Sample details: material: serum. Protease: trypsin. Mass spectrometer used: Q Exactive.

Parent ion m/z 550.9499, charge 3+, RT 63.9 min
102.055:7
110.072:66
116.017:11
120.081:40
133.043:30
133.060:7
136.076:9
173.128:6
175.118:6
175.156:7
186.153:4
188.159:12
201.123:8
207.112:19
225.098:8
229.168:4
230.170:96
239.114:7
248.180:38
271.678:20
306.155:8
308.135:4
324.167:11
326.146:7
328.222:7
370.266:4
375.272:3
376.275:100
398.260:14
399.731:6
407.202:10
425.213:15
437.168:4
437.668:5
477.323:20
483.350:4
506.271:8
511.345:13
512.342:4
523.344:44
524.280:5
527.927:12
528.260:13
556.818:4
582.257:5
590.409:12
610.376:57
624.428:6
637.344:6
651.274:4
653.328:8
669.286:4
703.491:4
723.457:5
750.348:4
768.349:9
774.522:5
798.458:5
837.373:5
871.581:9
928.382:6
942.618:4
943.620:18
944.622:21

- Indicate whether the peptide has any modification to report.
  Yes, it bears carbamidomethylation on C8 and a TMT 6/10/11-plex tag on K12.

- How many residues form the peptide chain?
  12 amino acid residues.

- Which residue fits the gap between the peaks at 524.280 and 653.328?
  The gap amounts to 129.048; the matching residue is glutamate (E) at residue mass 129.043.

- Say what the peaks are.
  376.275 -> y(1)+ | 523.344 -> y(2)+ | 610.376 -> y(3)+ | 723.457 -> y(4)+ | 324.167 -> b(3)+ | 425.213 -> b(4)+ | 524.280 -> b(5)+ | 653.328 -> b(6)+ | 768.349 -> b(7)+ | 928.382 -> b(8)+ | 306.155 -> b(3)-H2O+ | 407.202 -> b(4)-H2O+ | 506.271 -> b(5)-H2O+ | 750.348 -> b(7)-H2O+ | 173.128 -> internal TV-CO | 201.123 -> internal TV | 225.098 -> internal SH | 239.114 -> internal HT | 308.135 -> internal SHT-H2O | 326.146 -> internal SHT | 102.055 -> imm(E) | 110.072 -> imm(H) | 120.081 -> imm(F) | 133.043 -> imm(C(cam)) | 230.170 -> tag ion

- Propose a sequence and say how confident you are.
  {"VSHTVEDC(cam)LSFK(tmt)": "almost certain"}

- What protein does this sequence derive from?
  Complement C3 (C3, Q2UVX4), residues 1449 to 1460.